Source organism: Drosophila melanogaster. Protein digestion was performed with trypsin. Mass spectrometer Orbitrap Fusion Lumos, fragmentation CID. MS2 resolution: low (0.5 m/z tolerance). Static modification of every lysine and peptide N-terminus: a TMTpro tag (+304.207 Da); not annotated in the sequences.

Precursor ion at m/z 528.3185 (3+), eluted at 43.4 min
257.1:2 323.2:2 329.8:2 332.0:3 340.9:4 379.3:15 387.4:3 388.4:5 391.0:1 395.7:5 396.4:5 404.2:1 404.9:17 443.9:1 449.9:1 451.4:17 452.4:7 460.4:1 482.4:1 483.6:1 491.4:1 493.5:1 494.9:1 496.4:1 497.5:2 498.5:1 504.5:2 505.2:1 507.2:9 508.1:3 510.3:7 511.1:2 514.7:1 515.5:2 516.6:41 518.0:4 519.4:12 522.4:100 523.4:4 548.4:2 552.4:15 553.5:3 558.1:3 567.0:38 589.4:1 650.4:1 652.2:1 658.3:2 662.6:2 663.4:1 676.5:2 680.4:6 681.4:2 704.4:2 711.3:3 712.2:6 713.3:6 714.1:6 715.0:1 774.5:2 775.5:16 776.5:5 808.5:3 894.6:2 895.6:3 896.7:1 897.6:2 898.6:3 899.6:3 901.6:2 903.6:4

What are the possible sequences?
VGQSVQQTK, 99%

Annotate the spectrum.
| m/z | ion |
|---|---|
| 379.3 | b5-H2O(2+) |
| 388.4 | b5(2+) |
| 404.9 | y4(2+) |
| 451.4 | y1 |
| 507.2 | b7-H2O(2+) |
| 516.6 | b7(2+) |
| 522.4 | prec-H2O(3+) |
| 552.4 | y2 |
| 553.5 | y2+i |
| 567.0 | b8(2+) |
| 676.5 | b4 |
| 680.4 | y3 |
| 681.4 | y3+i |
| 775.5 | b5 |
| 776.5 | b5+i |
| 808.5 | y4 |
| 903.6 | b6 |